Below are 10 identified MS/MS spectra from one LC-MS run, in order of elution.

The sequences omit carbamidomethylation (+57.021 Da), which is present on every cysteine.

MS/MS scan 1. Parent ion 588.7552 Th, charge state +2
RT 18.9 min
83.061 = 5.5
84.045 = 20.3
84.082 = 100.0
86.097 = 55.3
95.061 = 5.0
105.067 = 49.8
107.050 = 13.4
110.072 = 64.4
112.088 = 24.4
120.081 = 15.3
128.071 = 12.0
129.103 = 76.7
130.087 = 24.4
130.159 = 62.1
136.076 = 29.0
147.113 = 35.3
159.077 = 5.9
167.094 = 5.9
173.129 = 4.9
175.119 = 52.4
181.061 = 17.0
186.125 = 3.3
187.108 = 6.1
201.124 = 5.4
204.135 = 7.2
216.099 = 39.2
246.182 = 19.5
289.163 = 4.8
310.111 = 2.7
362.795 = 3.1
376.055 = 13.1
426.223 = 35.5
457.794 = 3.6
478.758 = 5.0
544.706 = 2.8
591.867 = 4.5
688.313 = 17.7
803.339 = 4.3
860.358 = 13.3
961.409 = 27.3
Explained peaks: [(175.119, "y1"), (289.163, "y2"), (426.223, "y3"), (688.313, "y5"), (803.339, "y6"), (860.358, "y7"), (961.409, "y8"), (216.099, "b2"), (84.045, "immonium Q-NH3"), (110.072, "immonium H"), (112.088, "immonium R-NH3"), (120.081, "immonium F")]
Leading candidate: SQTGDFDHNR, probability 99%
Monoisotopic mass: 1175.4956 Da; Precursor error: +0.2 ppm; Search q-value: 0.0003

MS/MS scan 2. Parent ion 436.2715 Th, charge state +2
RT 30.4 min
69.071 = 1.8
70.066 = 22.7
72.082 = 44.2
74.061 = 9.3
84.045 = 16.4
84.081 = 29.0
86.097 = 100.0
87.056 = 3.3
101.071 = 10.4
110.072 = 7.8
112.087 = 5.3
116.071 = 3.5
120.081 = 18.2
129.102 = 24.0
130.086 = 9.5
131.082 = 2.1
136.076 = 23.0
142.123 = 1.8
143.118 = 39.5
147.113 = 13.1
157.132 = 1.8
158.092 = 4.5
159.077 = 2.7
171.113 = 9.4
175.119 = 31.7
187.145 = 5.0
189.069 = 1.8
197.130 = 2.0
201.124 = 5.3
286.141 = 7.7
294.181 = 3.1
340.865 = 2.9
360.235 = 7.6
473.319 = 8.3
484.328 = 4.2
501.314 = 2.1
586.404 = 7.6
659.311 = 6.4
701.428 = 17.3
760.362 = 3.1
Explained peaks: [(175.119, "y1"), (360.235, "y3"), (473.319, "y4"), (586.404, "y5"), (701.428, "y6"), (171.113, "b2"), (286.141, "b3"), (158.092, "y1-NH3"), (143.118, "a2"), (72.082, "immonium V"), (84.081, "immonium K-NH3"), (86.097, "immonium L/I"), (112.087, "immonium R-NH3")]
Leading candidate: AVDLLGKR, probability 99%
Monoisotopic mass: 870.5287 Da; Precursor error: -0.3 ppm; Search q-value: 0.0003

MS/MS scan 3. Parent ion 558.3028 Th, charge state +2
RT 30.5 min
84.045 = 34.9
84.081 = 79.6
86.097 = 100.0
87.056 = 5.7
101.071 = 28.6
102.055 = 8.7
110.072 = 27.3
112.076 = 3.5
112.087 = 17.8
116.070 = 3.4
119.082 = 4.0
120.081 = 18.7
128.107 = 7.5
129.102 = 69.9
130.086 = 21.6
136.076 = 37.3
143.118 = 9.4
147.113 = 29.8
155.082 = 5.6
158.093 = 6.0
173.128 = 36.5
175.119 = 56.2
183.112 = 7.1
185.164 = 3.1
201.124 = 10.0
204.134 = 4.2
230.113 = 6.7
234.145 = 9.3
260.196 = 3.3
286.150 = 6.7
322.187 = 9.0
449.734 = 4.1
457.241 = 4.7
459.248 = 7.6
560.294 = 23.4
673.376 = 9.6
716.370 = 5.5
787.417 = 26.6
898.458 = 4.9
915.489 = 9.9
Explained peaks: [(175.119, "y1"), (322.187, "y2"), (459.248, "y3"), (560.294, "y4"), (673.376, "y5"), (787.417, "y6"), (915.489, "y7"), (201.124, "b2"), (158.093, "y1-NH3"), (898.458, "y7-NH3"), (449.734, "y7-NH3++"), (183.112, "b2-H2O"), (173.128, "a2"), (230.113, "int(TQ)"), (457.241, "int(TQNL)"), (84.045, "immonium Q-NH3"), (86.097, "immonium L/I"), (87.056, "immonium N"), (101.071, "immonium Q"), (110.072, "immonium H"), (112.087, "immonium R-NH3"), (120.081, "immonium F")]
Leading candidate: VTQNLTHFR, probability 99%
Monoisotopic mass: 1114.5883 Da; Precursor error: +2.4 ppm; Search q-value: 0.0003

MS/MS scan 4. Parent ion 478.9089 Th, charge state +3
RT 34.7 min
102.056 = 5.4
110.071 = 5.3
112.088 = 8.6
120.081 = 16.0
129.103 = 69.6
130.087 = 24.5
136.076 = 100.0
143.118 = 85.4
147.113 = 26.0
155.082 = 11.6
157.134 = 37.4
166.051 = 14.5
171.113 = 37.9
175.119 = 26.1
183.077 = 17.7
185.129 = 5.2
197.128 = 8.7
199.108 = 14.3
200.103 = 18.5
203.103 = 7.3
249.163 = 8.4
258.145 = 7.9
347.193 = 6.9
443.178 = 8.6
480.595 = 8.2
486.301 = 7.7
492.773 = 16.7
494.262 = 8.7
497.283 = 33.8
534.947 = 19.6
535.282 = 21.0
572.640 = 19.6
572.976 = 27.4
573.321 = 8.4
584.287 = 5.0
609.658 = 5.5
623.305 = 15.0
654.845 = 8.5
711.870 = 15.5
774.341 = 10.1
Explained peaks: [(147.113, "y1"), (347.193, "y3"), (494.262, "y4"), (623.305, "y5"), (584.287, "y10++"), (171.113, "b2"), (129.103, "y1-H2O"), (130.087, "y1-NH3"), (258.145, "y2-H2O"), (143.118, "a2"), (443.178, "int(PTED)"), (102.056, "immonium E"), (120.081, "immonium F")]
Leading candidate: AVPTEDAKEFAEK, probability 99%
Monoisotopic mass: 1433.7038 Da; Precursor error: +0.7 ppm; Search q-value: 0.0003

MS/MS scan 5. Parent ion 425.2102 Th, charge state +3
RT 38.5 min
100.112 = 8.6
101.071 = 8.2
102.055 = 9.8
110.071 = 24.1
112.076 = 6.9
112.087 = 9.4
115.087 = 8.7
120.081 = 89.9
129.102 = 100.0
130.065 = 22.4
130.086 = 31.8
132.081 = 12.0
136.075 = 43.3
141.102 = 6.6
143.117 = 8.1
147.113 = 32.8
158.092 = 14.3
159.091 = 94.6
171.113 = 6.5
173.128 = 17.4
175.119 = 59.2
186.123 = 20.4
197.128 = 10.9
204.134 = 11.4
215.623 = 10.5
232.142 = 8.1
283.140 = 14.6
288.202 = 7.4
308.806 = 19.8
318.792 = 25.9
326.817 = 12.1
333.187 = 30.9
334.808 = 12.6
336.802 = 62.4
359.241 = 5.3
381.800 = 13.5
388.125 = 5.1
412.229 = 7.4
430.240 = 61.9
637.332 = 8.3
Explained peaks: [(175.119, "y1"), (232.142, "y2"), (333.187, "y3"), (430.240, "y4"), (215.623, "y4++"), (158.092, "y1-NH3"), (412.229, "y4-H2O"), (283.140, "b3-H2O"), (102.055, "immonium E"), (112.087, "immonium R-NH3"), (159.091, "immonium W")]
Leading candidate: DGKIEDWPTGR, probability 90%
Monoisotopic mass: 1272.6099 Da; Precursor error: -0.9 ppm; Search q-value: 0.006

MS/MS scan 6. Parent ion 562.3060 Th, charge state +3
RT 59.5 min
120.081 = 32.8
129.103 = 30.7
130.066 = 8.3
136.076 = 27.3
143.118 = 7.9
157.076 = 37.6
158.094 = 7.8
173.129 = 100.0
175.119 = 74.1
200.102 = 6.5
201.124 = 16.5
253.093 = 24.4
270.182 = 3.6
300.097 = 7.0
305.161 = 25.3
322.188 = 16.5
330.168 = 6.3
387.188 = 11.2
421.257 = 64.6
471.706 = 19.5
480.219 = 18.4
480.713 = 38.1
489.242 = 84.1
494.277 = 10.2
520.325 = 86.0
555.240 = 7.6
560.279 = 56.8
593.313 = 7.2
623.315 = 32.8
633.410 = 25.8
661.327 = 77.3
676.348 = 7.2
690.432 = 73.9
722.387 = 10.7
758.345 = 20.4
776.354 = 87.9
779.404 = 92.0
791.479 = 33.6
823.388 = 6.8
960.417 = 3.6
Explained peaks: [(175.119, "y1"), (322.188, "y2"), (421.257, "y3"), (520.325, "y4"), (633.410, "y5"), (690.432, "y6"), (791.479, "y7"), (480.219, "b4"), (158.094, "y1-NH3"), (305.161, "y2-NH3"), (676.348, "b6-H2O"), (489.242, "b9-H2O++"), (253.093, "int(HD)"), (270.182, "int(GLV)"), (330.168, "int(DLT)"), (120.081, "immonium F")]
Leading candidate: VQHDLTEATGLVVFR, probability 99%
Monoisotopic mass: 1683.8944 Da; Precursor error: +1.0 ppm; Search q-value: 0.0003

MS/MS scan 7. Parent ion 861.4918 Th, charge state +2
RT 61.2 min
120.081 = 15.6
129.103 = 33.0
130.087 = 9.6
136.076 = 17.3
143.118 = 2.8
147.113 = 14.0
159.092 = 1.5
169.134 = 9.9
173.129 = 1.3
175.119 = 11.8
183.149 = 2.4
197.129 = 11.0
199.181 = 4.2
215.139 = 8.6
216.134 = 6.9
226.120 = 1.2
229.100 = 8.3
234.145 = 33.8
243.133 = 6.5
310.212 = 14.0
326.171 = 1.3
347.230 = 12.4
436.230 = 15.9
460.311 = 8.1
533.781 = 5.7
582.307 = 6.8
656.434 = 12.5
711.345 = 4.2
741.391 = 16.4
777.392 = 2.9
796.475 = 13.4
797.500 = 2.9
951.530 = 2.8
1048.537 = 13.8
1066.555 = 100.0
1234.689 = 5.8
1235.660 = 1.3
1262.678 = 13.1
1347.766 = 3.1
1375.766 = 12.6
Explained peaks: [(147.113, "y1"), (234.145, "y2"), (347.230, "y3"), (460.311, "y4"), (656.434, "y6"), (243.133, "b2"), (741.391, "b6"), (951.530, "b8"), (1066.555, "b9"), (533.781, "b9++"), (582.307, "b10++"), (1262.678, "b11"), (1375.766, "b12"), (129.103, "y1-H2O"), (130.087, "y1-NH3"), (216.134, "y2-H2O"), (1048.537, "b9-H2O"), (215.139, "a2"), (1234.689, "a11"), (1347.766, "a12"), (169.134, "int(PV-CO)"), (197.129, "int(PV)"), (310.212, "int(PVL)"), (326.171, "int(DPL)")]
Leading candidate: ELINRDPLDPVLISK, probability 99%
Monoisotopic mass: 1720.9723 Da; Precursor error: -1.9 ppm; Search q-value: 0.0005

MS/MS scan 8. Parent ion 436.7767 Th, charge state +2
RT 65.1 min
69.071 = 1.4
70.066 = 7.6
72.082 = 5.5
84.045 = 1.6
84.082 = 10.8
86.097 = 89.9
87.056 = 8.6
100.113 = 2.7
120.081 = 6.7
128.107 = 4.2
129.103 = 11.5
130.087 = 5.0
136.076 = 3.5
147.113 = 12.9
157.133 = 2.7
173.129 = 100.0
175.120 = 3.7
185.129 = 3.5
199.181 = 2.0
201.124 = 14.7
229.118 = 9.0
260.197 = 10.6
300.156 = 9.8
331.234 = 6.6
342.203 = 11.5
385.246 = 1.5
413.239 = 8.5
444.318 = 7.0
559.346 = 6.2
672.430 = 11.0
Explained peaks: [(147.113, "y1"), (260.197, "y2"), (331.234, "y3"), (444.318, "y4"), (559.346, "y5"), (672.430, "y6"), (201.124, "b2"), (129.103, "y1-H2O"), (130.087, "y1-NH3"), (173.129, "a2"), (157.133, "int(LA-CO)"), (185.129, "int(LA)"), (229.118, "int(LD)"), (300.156, "int(DLA)"), (342.203, "int(LLD)"), (413.239, "int(LDLA)"), (84.082, "immonium K-NH3"), (86.097, "immonium L/I")]
Leading candidate: SLLDLALK, probability 99%
Monoisotopic mass: 871.5379 Da; Precursor error: +1.1 ppm; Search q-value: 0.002

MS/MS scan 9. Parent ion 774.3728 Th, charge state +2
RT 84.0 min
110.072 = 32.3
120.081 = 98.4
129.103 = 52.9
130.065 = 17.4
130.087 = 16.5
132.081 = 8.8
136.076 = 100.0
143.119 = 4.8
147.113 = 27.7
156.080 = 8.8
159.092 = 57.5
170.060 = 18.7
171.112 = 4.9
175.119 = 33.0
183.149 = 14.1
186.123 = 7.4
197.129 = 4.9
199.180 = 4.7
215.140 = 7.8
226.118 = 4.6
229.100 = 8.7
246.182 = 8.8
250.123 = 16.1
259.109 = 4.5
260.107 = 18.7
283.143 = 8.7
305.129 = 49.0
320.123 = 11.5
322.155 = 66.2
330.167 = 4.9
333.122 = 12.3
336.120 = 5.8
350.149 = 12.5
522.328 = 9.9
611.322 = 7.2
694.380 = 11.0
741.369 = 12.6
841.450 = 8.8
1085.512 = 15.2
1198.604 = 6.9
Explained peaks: [(147.113, "y1"), (246.182, "y2"), (522.328, "y4"), (694.380, "y6"), (841.450, "y7"), (1085.512, "y9"), (1198.604, "y10"), (350.149, "b2"), (129.103, "y1-H2O"), (130.087, "y1-NH3"), (322.155, "a2"), (320.123, "int(FGD)"), (336.120, "int(GDY)"), (120.081, "immonium F"), (136.076, "immonium Y"), (159.092, "immonium W")]
Leading candidate: WYIDEFGDYLVK, probability 99%
Monoisotopic mass: 1546.7344 Da; Precursor error: -2.2 ppm; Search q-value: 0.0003

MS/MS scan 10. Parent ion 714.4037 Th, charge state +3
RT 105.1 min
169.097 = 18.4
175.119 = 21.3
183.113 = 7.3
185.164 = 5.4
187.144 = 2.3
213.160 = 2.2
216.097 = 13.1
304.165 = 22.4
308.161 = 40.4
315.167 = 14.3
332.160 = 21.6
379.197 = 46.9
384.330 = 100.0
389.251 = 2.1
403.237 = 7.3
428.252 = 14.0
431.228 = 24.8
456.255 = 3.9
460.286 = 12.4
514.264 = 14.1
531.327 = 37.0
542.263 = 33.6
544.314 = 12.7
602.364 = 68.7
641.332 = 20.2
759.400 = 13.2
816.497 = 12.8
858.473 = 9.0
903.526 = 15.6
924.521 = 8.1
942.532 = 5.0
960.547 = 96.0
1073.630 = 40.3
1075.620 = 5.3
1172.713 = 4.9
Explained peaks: [(175.119, "y1"), (389.251, "y3"), (460.286, "y4"), (531.327, "y5"), (602.364, "y6"), (816.497, "y8"), (903.526, "y9"), (960.547, "y10"), (1073.630, "y11"), (1172.713, "y12"), (308.161, "b3"), (379.197, "b4"), (542.263, "b5"), (641.332, "b6"), (942.532, "y10-H2O"), (183.113, "a2"), (514.264, "a5"), (169.097, "int(PA)"), (185.164, "int(VI-CO)"), (213.160, "int(VI)"), (216.097, "int(SQ)"), (315.167, "int(SQV)"), (332.160, "int(PAY)"), (428.252, "int(VISQ)"), (431.228, "int(VPAY)"), (544.314, "int(PAYVI)")]
Leading candidate: (pyro)-QVPAYVISQVIGSTLAAATLR, probability 99%
Monoisotopic mass: 2140.1892 Da; Precursor error: +0.0 ppm; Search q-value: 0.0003

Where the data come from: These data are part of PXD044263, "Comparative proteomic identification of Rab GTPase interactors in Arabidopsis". In terms of species, the sample is from Arabidopsis thaliana. Liquid-grown seedling roots treated with NAA; DTSSP crosslinking, microsome solubilisation in CHAPS, anti-GFP magnetic bead co-IP; short SDS-PAGE, in-gel trypsin digestion; C18 nanoLC 60 min gradient, Q Exactive HF, top-12 HCD. Recorded for this sample: strain: Col-0; material: roots; treatment: naphthyl acetic acid; dose: 5 µM; time: 3 days after treatment (17 days growth); medium: 0.3x Murashige and Skoog, 1% sucrose, liquid; extract: anti-GFP co-immunoprecipitation of crosslinked microsomes. Proteins were proteolysed with trypsin.